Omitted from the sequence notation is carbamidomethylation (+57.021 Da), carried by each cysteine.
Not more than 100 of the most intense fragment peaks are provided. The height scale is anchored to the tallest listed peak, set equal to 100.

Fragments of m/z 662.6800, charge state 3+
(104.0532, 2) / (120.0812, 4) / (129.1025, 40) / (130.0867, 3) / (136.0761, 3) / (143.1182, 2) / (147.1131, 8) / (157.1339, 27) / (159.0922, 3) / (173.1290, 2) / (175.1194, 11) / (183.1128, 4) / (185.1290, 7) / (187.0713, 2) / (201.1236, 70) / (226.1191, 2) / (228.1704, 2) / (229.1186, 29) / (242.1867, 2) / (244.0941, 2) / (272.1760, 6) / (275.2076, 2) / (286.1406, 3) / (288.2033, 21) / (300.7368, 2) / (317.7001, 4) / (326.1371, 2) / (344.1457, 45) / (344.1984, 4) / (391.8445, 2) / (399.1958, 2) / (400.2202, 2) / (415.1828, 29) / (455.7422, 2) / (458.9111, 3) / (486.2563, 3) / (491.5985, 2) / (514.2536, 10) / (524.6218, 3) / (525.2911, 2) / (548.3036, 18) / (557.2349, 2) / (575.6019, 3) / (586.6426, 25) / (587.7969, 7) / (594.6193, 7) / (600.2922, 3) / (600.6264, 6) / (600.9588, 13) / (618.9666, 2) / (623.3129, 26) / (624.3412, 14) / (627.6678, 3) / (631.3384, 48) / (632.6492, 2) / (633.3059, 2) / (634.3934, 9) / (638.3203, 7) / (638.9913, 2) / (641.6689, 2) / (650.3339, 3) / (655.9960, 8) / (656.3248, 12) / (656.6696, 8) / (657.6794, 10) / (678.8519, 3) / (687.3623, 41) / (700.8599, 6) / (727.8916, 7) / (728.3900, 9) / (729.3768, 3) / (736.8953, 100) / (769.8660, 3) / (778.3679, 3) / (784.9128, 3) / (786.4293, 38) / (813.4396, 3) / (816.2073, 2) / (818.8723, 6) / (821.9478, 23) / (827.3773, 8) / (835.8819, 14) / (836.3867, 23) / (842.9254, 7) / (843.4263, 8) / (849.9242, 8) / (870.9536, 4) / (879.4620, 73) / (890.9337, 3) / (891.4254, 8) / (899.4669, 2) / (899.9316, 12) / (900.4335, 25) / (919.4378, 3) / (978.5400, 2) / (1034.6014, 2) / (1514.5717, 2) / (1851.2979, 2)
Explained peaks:
175.1194  y(1) +R
288.2033  y(2) +L
344.1984  y(5)^2 +NRE
587.7969  y(9)^2
623.3129  y(10)^2 +A
687.3623  y(11)^2 +K
736.8953  y(12)^2 +V
786.4293  y(13)^2 +V
821.9478  y(14)^2 +A
548.3036  y(14)^3
879.4620  y(15)^2 +D
586.6426  y(15)^3
624.3412  y(16)^3 +L
229.1186  b(2) +DL
344.1457  b(3) +D
415.1828  b(4) +A
514.2536  b(5) +V
849.9242  b(15)^2
400.2202  y(3)-17
678.8519  y(11)-17^2
727.8916  y(12)-18^2
813.4396  y(14)-17^2
870.9536  y(15)-17^2
326.1371  b(3)-18
201.1236  a(2)
486.2563  a(5)
187.0713  int. DA
228.1704  int. VK
244.0941  int. EN
286.1406  int. DAV
728.3900  y(12)-18^2 isotope
Call: DLDAVVKATQEENRELR, probability 99%
PTMs: none
Elemental formula: C82H140N26O31
Monoisotopic mass: 1985.0178 Da
Bonds covered: 11 of 16
Protein's organism: Homo sapiens
Precursor neutral mass: 1985.018 Da
Order not fixed by the main ion series: T9-E12, N13-E15

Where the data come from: Taxonomy: Homo sapiens. Sample conditions: strain: K562; material: cytoplasmic fraction; extract: total protein; method: nanoLC-MS/MS Q Exactive Plus, data-dependent. Protease: trypsin. Fragmentation technique: HCD.